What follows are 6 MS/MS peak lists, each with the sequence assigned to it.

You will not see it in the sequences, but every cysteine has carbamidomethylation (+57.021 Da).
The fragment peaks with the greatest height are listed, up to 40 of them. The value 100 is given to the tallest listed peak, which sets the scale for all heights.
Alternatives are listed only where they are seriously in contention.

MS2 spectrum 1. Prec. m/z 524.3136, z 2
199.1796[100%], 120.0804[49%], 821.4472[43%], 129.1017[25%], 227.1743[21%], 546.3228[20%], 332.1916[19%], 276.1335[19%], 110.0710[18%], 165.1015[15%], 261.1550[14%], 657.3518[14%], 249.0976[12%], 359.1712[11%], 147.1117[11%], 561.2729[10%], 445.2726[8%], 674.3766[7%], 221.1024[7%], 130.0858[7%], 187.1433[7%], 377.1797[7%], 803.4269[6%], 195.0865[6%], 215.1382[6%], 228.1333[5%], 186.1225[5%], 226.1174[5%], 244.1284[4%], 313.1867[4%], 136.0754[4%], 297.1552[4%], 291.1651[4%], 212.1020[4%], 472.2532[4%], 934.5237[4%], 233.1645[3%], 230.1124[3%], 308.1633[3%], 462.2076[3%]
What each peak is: Imm-F (120.0804), y1-H2O (129.1017), y1-NH3 (130.0858), y1 (147.1117), int TI-CO (187.1433), a2 (199.1796), int QT-H2O (212.1020), int TI (215.1382), b2 (227.1743), int QT (230.1124), y2-NH3 (244.1284), y2 (261.1550), int FQ (276.1335), y3 (332.1916), int FQT-H2O (359.1712), int FQT (377.1797), y4 (445.2726), y5 (546.3228), y6-NH3 (657.3518), y6 (674.3766), y7-H2O (803.4269), y7 (821.4472), y8 (934.5237)
Ranking: {"LIFQTIANK": "99%"}
Monoisotopic mass: 1046.6124 Da
Precursor mass error: +0.2 ppm
Observed mass: 1046.613 Da

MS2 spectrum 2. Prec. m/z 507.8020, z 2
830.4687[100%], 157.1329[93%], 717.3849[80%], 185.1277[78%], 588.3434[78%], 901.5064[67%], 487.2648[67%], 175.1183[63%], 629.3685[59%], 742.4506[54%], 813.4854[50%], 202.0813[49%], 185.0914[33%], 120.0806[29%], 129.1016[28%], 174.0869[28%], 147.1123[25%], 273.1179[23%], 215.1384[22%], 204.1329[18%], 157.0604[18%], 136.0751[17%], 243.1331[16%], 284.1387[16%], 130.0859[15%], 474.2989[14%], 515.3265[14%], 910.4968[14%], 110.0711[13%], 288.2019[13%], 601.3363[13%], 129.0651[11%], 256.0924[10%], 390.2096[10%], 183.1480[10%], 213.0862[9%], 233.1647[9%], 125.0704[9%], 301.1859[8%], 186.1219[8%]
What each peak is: a2 (157.1329), int NS-CO (174.0869), y1 (175.1183), b2 (185.1277), int NS (202.0813), int LE-CO (215.1384), int LE (243.1331), y4 (474.2989), y5 (588.3434), y6 (717.3849), y7 (830.4687), y8 (901.5064)
Ranking: {"IALENSIVR": "99%"}
Monoisotopic mass: 1013.5869 Da
Precursor mass error: +2.5 ppm
Observed mass: 1013.589 Da

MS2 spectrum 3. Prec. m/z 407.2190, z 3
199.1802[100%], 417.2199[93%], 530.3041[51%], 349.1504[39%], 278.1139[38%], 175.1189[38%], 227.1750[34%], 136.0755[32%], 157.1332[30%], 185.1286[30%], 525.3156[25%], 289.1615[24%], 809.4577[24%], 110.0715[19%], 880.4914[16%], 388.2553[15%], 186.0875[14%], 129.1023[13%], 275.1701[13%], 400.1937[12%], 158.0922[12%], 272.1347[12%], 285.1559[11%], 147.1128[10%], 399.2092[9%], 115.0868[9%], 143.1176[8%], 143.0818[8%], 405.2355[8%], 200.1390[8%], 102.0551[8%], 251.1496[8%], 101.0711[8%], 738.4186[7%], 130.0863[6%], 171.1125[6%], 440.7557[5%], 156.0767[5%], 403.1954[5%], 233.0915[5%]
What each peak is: Imm-Q (101.0711), Imm-E (102.0551), Imm-Y (136.0755), int AV-CO (143.1176), y1-NH3 (158.0922), int AV (171.1125), y1 (175.1189), int NA (186.0875), int IL-CO (199.1802), int IL (227.1750), y2-NH3 (272.1347), b2 (278.1139), int NAV (285.1559), y2 (289.1615), b3 (349.1504), y3-H2O (399.2092), y3-NH3 (400.1937), y3 (417.2199), y4 (530.3041)
Ranking: {"YNAVEILQNR": "99%"}
Monoisotopic mass: 1218.6357 Da
Precursor mass error: -0.4 ppm
Observed mass: 1218.635 Da

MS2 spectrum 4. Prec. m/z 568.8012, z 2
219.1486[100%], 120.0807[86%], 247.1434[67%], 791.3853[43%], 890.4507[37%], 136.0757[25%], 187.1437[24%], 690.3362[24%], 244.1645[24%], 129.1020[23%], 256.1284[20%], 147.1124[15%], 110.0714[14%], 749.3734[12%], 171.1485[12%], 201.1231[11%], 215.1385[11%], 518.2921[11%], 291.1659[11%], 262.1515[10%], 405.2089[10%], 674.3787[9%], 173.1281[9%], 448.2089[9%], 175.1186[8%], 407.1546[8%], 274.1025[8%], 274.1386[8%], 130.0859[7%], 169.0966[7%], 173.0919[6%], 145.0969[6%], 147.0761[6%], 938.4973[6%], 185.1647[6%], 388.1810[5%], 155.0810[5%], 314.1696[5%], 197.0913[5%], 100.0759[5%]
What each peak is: Imm-F (120.0807), y1-H2O (129.1020), y1-NH3 (130.0859), y1 (147.1124), int VT-CO (173.1281), int VT (201.1231), a2 (219.1486), b2 (247.1434), int TGD (274.1025), y3-NH3 (274.1386), y3 (291.1659), y4-NH3 (388.1810), y4 (405.2089), y5 (518.2921), y7 (690.3362), y8 (791.3853), y9 (890.4507)
Ranking: {"VFVTGDLNSGK": "99%"}
Monoisotopic mass: 1135.5873 Da
Precursor mass error: +0.4 ppm
Observed mass: 1135.588 Da

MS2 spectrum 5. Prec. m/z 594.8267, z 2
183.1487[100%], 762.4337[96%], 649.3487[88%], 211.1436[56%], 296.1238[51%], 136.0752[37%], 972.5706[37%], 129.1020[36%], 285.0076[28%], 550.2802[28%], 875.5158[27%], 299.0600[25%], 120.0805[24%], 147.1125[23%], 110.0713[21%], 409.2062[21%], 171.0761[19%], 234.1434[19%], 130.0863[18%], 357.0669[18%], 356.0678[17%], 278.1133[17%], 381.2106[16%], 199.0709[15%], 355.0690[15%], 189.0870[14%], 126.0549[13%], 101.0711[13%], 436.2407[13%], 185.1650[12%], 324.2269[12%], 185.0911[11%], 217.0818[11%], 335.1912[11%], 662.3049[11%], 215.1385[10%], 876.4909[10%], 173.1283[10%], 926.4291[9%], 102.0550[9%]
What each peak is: a1 (102.0550), y1-H2O (129.1020), y1-NH3 (130.0863), y1 (147.1125), int PI-CO (183.1487), int SP (185.0911), a2 (189.0870), b2-H2O (199.0709), int PI (211.1436), b2 (217.0818), y2 (234.1434), b3-H2O (296.1238), int PIL (324.2269), y3 (335.1912), b4-H2O (409.2062), y4 (436.2407), y5 (550.2802), y6 (649.3487), y7 (762.4337), y8 (875.5158), y9 (972.5706)
Ranking: {"ESPILVNTTSK": "99%"}
Monoisotopic mass: 1187.6398 Da
Precursor mass error: -0.8 ppm
Observed mass: 1187.639 Da

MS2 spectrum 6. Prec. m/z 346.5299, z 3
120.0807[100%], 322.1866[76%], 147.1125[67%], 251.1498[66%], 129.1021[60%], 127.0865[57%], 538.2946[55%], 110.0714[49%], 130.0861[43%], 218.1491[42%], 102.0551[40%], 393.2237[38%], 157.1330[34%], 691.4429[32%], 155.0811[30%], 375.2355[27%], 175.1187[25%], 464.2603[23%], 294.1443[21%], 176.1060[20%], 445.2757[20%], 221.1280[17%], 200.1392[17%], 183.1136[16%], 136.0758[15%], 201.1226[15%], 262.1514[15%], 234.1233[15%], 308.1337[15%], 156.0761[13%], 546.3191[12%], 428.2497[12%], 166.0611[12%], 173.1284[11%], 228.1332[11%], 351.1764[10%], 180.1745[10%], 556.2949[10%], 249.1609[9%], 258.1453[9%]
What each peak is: Imm-E (102.0551), Imm-H (110.0714), y1-H2O (129.1021), y1-NH3 (130.0861), y1 (147.1125), y2-H2O (200.1392), y2-NH3 (201.1226), y2 (218.1491), b2 (251.1498), b3 (322.1866), int HAAA (351.1764), b4 (393.2237), y4-NH3 (428.2497), y4 (445.2757), b5 (464.2603)
Ranking: {"LHAAAENLAK": "99%"}
Monoisotopic mass: 1036.5665 Da
Precursor mass error: +1.3 ppm
Observed mass: 1036.568 Da

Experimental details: Species sampled: Saccharomycopsis capsularis. The study asks whether the conserved tRNA-Leu(CAG) gene in Saccharomycopsis yeasts causes CUG codons to be translated as leucine, particularly during sporulation. This dataset profiles the proteome of vegetatively grown S. capsularis CBS7262. One sample was analysed as a fractionated digest and as a whole cell lysate, to check CUG codon translation by mass spectrometry. Sample details: strain: CBS7262; material: cells; time: vegetative growth, 3 days; medium: YPD agar. Proteins were digested with trypsin. Analysis was carried out on Q Exactive. Fragment m/z values are singly charged equivalents where a charge could be assigned, and as recorded otherwise.